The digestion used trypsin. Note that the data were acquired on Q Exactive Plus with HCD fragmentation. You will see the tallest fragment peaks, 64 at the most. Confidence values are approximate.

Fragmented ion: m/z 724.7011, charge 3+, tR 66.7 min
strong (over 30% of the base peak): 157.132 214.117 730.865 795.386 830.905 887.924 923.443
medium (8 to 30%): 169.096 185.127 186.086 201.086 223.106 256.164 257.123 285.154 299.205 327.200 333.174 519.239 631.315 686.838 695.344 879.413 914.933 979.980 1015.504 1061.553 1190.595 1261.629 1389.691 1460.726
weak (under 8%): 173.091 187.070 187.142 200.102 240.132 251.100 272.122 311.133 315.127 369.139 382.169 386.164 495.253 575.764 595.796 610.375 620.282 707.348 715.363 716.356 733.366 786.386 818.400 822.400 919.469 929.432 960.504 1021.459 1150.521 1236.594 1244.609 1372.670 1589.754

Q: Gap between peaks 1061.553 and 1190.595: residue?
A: The gap is 129.042, which matches glutamate (E), residue mass 129.043.

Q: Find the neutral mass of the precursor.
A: 2171.081 Da, where the mass equals 3 times (m/z − 1.00728).

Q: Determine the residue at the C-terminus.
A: Lysine, K.

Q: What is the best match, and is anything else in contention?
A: AAAIANAEAQAETARLTGEGEK [0.99]

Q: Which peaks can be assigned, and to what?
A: y3 = 333.174, y5 = 519.239, y6 = 620.282, y7 = 733.366, y9 = 960.504, y10 = 1061.553, y11 = 1190.595, y11++ = 595.796, y12 = 1261.629, y12++ = 631.315, y13 = 1389.691, y13++ = 695.344, y14 = 1460.726, y14++ = 730.865, y15 = 1589.754, y15++ = 795.386, y16++ = 830.905, y17++ = 887.924, y18++ = 923.443, y19++ = 979.980, y20++ = 1015.504, b3 = 214.117, b4 = 327.200, y7-H2O = 715.363, y12-NH3 = 1244.609, y13-NH3 = 1372.670, y13-NH3++ = 686.838, y15-H2O++ = 786.386, y17-NH3++ = 879.413, y18-NH3++ = 914.933, b6-NH3 = 495.253, a4 = 299.205, internal AI-CO = 157.132, internal TA = 173.091, internal AI = 185.127, internal AN = 186.086, internal GE = 187.070, internal AQ = 200.102, internal AE = 201.086, internal AAI = 256.164, internal ANA = 257.123, internal AEA = 272.122, internal NAE = 315.127, internal ANAE = 386.164

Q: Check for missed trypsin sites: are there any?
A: The enzyme failed to cut after R15, giving a count of 1.

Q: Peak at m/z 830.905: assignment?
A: That peak, m/z 830.905, is y16++: the last 16 residues (AEAQAETARLTGEGEK), charge 2+.

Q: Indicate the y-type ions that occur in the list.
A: y3, y5, y6, y7, y9, y10, y11, y12, y13, y14, y15, y16, y17, y18, y19 and y20.